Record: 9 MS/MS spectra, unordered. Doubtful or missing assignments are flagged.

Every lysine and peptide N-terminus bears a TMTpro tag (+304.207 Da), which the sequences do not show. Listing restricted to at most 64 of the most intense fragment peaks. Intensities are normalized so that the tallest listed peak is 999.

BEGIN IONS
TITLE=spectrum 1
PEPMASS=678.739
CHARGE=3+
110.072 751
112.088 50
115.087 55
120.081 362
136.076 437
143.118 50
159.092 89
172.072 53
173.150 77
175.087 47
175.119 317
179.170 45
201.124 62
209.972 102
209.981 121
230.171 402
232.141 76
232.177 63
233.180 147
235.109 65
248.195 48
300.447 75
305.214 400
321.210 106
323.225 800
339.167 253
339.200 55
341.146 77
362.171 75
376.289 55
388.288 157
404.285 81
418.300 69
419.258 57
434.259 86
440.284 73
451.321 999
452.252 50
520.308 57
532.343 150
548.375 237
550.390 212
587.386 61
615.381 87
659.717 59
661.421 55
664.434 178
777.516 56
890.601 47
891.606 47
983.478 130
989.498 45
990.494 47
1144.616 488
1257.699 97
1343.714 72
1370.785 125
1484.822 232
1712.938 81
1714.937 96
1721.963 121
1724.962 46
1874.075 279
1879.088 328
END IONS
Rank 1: not identified

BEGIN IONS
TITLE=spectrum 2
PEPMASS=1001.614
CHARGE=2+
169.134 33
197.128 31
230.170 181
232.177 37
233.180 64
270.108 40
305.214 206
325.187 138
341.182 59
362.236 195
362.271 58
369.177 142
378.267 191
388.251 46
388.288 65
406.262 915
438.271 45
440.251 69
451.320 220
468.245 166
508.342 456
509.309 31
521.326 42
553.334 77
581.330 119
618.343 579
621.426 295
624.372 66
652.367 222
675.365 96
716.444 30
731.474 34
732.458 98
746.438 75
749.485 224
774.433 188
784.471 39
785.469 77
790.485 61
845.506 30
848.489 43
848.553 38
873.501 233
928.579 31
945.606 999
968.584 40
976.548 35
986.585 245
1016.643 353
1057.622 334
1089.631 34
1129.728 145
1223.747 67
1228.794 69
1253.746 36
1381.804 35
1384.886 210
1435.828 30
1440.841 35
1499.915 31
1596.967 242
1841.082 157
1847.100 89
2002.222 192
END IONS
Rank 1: TPNGVVLAPVQLGK isolated at M+1 (0.90)
Elemental formula: C79[13C]14H159N19[15N]4O24; Share of listed intensity explained: 50%
What each peak is: 169.13 [internal PV-CO], 197.13 [internal PV], 305.21 [intact tag], 325.19 [internal PVQ], 378.27 [a1], 406.26 [b1], 438.27 [internal PVQL], 451.32 [y1], 508.34 [y2], 621.43 [y3], 731.47 [y4-H2O], 732.46 [y4-NH3], 749.49 [y4], 848.55 [y5], 928.58 [y6-NH3], 945.61 [y6], 968.58 [b7-NH3], 1016.64 [y7], 1129.73 [y8], 1228.79 [y9], 1384.89 [y11]

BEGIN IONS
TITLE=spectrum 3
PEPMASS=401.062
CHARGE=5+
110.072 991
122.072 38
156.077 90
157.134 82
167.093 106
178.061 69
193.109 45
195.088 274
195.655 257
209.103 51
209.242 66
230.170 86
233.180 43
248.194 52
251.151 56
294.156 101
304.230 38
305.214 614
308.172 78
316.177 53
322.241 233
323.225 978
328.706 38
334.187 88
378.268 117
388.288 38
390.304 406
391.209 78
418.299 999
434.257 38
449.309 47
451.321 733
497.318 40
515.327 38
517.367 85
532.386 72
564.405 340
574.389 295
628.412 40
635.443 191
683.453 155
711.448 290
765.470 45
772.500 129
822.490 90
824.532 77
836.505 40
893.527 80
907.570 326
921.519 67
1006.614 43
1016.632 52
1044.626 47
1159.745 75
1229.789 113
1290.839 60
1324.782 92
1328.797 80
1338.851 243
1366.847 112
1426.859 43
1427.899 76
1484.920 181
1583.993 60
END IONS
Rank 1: unknown

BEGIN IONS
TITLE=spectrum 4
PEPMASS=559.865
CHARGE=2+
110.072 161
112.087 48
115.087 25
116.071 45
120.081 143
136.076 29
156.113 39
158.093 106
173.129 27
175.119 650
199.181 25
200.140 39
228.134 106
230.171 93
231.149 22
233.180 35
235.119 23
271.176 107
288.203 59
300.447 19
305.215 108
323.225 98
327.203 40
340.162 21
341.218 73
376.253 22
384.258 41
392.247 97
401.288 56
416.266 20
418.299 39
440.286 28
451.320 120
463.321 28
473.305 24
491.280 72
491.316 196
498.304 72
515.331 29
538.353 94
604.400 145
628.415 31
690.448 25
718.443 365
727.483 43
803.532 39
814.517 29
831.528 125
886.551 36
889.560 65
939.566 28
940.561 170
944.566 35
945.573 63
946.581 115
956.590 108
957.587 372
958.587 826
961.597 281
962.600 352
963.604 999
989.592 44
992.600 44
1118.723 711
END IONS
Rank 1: SVINLLR (0.90)
Elemental formula: C44[13C]7H92N12[15N]2O13; Share of listed intensity explained: 40%
What each peak is: 112.09 [immonium R-NH3], 158.09 [y1-NH3], 175.12 [y1], 271.18 [y2-NH3], 288.20 [y2], 305.22 [intact tag], 327.20 [internal VIN], 341.22 [internal INL], 384.26 [y3-NH3], 392.25 [b1], 401.29 [y3], 440.29 [internal VINL], 463.32 [a2], 473.31 [b2-H2O], 491.32 [b2], 498.30 [y4-NH3], 515.33 [y4], 604.40 [b3], 628.42 [y5], 690.45 [a4], 718.44 [b4], 727.48 [y6], 803.53 [a5], 831.53 [b5], 1118.72 [precursor]

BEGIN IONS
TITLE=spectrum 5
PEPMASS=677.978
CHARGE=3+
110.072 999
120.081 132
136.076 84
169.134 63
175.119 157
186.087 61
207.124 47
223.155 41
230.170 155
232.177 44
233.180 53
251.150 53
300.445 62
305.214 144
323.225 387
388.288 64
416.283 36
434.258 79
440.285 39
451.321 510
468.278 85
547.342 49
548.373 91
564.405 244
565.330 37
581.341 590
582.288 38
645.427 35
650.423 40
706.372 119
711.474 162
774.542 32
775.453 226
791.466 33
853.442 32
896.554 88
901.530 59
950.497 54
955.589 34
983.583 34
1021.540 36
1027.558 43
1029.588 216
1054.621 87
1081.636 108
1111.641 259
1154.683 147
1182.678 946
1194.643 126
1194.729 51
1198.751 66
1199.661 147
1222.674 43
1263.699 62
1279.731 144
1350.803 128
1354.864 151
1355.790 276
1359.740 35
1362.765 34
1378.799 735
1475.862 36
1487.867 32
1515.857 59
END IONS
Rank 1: not identified

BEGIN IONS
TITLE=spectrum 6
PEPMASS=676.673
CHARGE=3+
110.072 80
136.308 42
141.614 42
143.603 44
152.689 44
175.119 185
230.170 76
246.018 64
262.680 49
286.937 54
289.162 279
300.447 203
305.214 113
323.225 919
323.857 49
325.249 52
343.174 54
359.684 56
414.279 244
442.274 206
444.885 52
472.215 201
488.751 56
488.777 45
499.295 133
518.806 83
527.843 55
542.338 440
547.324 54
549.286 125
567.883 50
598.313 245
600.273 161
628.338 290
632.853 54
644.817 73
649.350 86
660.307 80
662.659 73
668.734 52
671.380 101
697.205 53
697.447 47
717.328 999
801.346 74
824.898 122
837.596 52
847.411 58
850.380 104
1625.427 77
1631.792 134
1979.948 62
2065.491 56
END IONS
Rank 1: unidentified

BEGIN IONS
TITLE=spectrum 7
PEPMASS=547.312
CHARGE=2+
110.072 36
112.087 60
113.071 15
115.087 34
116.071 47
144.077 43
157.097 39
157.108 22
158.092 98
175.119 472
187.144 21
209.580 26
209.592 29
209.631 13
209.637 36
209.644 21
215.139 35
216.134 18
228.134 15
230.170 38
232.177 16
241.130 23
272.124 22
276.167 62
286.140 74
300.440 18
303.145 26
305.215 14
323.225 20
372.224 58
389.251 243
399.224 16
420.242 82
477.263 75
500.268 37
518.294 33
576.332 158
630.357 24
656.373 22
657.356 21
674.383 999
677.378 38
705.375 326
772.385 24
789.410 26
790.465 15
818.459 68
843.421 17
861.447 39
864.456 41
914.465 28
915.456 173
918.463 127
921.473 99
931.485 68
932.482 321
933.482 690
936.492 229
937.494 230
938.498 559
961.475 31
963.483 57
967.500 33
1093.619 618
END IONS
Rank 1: DGVELTR (0.85); alternatively none of these (0.15)
Elemental formula: C40[13C]7H81N11[15N]2O16; Share of listed intensity explained: 51%
What each peak is: 112.09 [immonium R-NH3], 157.11 [y1-H2O], 158.09 [y1-NH3], 175.12 [y1], 276.17 [y2], 286.14 [internal GVE], 305.22 [intact tag], 372.22 [y3-NH3], 389.25 [y3], 399.22 [internal GVEL], 420.24 [b1], 477.26 [b2], 518.29 [y4], 576.33 [b3], 656.37 [y6-H2O], 657.36 [y6-NH3], 674.38 [y6], 677.38 [a4], 705.38 [b4], 790.47 [a5], 818.46 [b5], 1093.62 [precursor]

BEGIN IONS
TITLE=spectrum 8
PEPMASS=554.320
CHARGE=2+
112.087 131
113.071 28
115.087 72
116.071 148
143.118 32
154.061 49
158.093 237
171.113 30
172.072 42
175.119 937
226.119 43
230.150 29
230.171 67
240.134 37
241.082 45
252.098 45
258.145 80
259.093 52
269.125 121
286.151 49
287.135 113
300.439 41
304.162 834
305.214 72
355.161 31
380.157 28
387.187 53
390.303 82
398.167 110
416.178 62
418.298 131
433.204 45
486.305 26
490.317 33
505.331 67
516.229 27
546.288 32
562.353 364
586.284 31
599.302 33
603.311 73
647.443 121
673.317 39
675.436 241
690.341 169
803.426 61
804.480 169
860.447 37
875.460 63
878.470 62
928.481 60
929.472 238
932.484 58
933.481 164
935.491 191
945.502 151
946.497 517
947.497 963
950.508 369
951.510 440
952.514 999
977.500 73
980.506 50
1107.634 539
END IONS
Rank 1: LSGIEER (0.90)
Elemental formula: C41[13C]7H83N11[15N]2O16; Share of listed intensity explained: 46%
What each peak is: 112.09 [immonium R-NH3], 158.09 [y1-NH3], 175.12 [y1], 240.13 [internal SGI-H2O], 258.15 [internal SGI], 286.15 [y2-H2O], 287.14 [y2-NH3], 304.16 [y2], 305.21 [intact tag], 387.19 [internal SGIE], 390.30 [a1], 416.18 [y3-NH3], 418.30 [b1], 433.20 [y3], 505.33 [b2], 546.29 [y4], 562.35 [b3], 586.28 [y5-NH3], 603.31 [y5], 647.44 [a4], 673.32 [y6-NH3], 675.44 [b4], 690.34 [y6], 804.48 [b5], 1107.63 [precursor]

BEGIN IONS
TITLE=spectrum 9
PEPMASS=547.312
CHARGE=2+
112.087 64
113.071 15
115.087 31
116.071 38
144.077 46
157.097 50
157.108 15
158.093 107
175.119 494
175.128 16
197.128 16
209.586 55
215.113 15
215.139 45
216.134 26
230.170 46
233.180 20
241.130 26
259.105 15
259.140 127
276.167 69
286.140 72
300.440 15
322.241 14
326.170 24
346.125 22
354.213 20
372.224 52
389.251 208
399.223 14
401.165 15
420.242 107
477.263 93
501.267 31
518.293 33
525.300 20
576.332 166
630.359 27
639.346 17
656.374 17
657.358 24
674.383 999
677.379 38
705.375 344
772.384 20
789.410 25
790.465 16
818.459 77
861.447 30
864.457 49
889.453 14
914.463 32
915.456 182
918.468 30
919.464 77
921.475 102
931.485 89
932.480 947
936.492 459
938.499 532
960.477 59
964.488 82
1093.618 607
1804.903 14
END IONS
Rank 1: DGVELTR (0.90)
Elemental formula: C40[13C]7H81N11[15N]2O16; Share of listed intensity explained: 54%
What each peak is: 112.09 [immonium R-NH3], 157.10 [internal GV], 157.11 [y1-H2O], 158.09 [y1-NH3], 175.12 [y1], 197.13 [internal LT-H2O], 215.14 [internal LT], 259.14 [y2-NH3], 276.17 [y2], 286.14 [internal GVE], 372.22 [y3-NH3], 389.25 [y3], 399.22 [internal GVEL], 420.24 [b1], 477.26 [b2], 501.27 [y4-NH3], 518.29 [y4], 576.33 [b3], 656.37 [y6-H2O], 657.36 [y6-NH3], 674.38 [y6], 677.38 [a4], 705.38 [b4], 790.47 [a5], 818.46 [b5], 1093.62 [precursor]

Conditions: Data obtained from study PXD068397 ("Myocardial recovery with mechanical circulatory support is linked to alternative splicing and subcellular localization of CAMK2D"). The sample derives from Homo sapiens. The study seeks molecular signatures of myocardial recovery (reverse remodeling) after left ventricular assist device support in heart failure. Paired pre- and post-LVAD myocardial samples from responders and non-responders, plus non-failing control hearts, were profiled by RNA-seq and TMT proteomics and phosphoproteomics, with follow-up in rodent cardiomyocytes and engineered heart tissues. Cleavage enzyme: trypsin. Analysis was carried out on Q Exactive HF-X. Charge deconvolution was applied to those fragments whose charge was readable.